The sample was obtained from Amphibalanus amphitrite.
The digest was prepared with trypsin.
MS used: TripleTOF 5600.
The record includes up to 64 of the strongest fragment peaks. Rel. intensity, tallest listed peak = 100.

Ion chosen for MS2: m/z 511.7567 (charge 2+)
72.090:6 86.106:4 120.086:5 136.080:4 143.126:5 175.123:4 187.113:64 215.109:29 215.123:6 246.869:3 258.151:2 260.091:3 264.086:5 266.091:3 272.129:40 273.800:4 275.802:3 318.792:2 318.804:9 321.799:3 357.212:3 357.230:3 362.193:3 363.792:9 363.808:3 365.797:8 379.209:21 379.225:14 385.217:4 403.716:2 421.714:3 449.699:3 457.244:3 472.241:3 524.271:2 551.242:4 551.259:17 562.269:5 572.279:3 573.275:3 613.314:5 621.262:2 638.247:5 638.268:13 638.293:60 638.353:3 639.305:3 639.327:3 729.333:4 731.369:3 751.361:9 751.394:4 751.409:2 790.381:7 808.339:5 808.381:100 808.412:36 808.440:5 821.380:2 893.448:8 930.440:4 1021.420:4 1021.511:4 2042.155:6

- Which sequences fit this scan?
  DVGLSGDFGR 99%

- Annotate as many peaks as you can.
  m/z 175.123: y1
m/z 187.113: a2
m/z 215.109: b2
m/z 258.151: GLS internal
m/z 260.091: SGD internal
m/z 272.129: b3
m/z 357.212: a4
m/z 362.193: y3-NH3
m/z 379.209: y3
m/z 385.217: b4
m/z 472.241: b5
m/z 551.259: y5
m/z 621.262: y6-NH3
m/z 638.293: y6
m/z 639.305: y6 isotope
m/z 751.361: y7
m/z 790.381: y8-H2O
m/z 808.381: y8

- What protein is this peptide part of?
  Peroxidase (Pxd_6, A0A6A4WS95), residues 501 to 510; number of other genes with the same peptide: 1.

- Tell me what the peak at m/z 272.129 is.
  mz=272.129; ion=b3; description=the first 3 residues (DVG), charge 1+

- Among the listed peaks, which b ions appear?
  b2, b3, b4 and b5.

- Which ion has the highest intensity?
  The signal at m/z 808.381 is annotated y8: the last 8 residues (GLSGDFGR), charge 1+.